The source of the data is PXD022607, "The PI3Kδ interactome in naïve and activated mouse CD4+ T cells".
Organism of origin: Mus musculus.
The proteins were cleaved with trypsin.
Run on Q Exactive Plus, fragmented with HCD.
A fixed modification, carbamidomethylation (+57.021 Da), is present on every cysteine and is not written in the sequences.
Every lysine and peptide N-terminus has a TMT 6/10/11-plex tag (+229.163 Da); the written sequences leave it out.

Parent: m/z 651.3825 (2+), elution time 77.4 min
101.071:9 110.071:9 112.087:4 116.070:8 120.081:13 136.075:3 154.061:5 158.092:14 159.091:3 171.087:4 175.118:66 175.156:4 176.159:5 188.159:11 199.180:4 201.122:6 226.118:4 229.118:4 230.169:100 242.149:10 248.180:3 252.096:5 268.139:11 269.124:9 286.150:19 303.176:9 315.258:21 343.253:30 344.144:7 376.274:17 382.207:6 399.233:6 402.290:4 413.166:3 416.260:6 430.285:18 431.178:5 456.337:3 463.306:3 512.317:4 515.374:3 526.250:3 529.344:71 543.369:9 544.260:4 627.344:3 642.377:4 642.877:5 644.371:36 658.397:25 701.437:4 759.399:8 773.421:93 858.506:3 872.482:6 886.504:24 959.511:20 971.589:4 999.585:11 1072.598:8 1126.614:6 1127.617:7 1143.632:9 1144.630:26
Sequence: LSLDDLLQR
Reliability: 0.99
Runners-up: none close
Molecular formula: C54[13C]4H101N14[15N]O18
Calculated monoisotopic mass: 1300.7554 Da
Share of listed intensity explained: 77%
From protein: Multifunctional protein CAD (Cad, B2RQC6)
Organism: Mus musculus
Neutral mass: 1300.750 Da
Fragment assignments:
ion	m/z
tag ion	230.17
b5	773.42
y4	529.34
y1	175.12
y5	644.37
b1	343.25
b4	658.40
b6	886.50
a1	315.26
y8	959.51
y2-NH3	286.15
b2	430.29
y1-NH3	158.09
b7	999.59
int(LQ)	242.15
y2	303.18
imm Q	101.07
b3	543.37
y6	759.40
int(LDD)	344.14
y7	872.48
int(SL)	201.12
y3-NH3	399.23
y3	416.26
int(SLDD)	431.18
precursor-H2O++ 13C	642.88
int(LD)	229.12
imm R-NH3	112.09
a7	971.59
a2	402.29
y4-NH3	512.32
precursor-H2O++	642.38
a6	858.51
y5-NH3	627.34
a3	515.37